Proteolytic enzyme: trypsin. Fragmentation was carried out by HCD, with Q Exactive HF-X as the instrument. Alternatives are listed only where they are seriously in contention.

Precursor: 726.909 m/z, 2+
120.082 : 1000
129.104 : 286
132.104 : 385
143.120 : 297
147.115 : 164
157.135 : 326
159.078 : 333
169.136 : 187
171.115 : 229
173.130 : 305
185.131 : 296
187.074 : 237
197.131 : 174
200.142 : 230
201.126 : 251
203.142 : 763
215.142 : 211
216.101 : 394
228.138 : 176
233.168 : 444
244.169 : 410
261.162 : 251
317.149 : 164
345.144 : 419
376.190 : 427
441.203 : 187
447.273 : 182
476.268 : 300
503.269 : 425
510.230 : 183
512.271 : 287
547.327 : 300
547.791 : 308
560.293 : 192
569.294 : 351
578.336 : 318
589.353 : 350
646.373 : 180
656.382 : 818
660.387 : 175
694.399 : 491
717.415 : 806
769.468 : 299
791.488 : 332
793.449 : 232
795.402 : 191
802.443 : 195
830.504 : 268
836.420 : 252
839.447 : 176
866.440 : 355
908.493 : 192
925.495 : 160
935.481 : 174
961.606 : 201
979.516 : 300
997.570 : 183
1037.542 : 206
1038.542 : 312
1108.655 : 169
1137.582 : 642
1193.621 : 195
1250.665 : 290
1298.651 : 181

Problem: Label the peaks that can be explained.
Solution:
mz,ion
132.104,y1 +I
203.142,y2 +A
791.488,y8
1108.655,y11 +FGL
159.078,b2 +TG
216.101,b3 +G
345.144,b4 +E
1137.582,b12
569.294,b12++
1250.665,b13 +I
185.131,y2-H2O
560.293,b12-H2O++
317.149,a4
476.268,internal-PHGLA
589.353,internal-PHGLAI
120.082,immonium F

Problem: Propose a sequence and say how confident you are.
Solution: TGGEFGLPHGLAIAI
Certainty: 99%
Lower-ranked matches: none

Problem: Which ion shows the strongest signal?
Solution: You are looking at immonium F at m/z 120.082, which corresponds to the immonium ion of phenylalanine.

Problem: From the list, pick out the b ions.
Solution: b2, b3, b4, b12 and b13.

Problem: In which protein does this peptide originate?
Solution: Aldehyde-alcohol dehydrogenase (adhE, A0AB35G039, Leuconostoc gelidum), residues 769 to 783.

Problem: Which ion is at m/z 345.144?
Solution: m/z 345.144 is due to b4, that is, the first 4 residues (TGGE), charge 1+.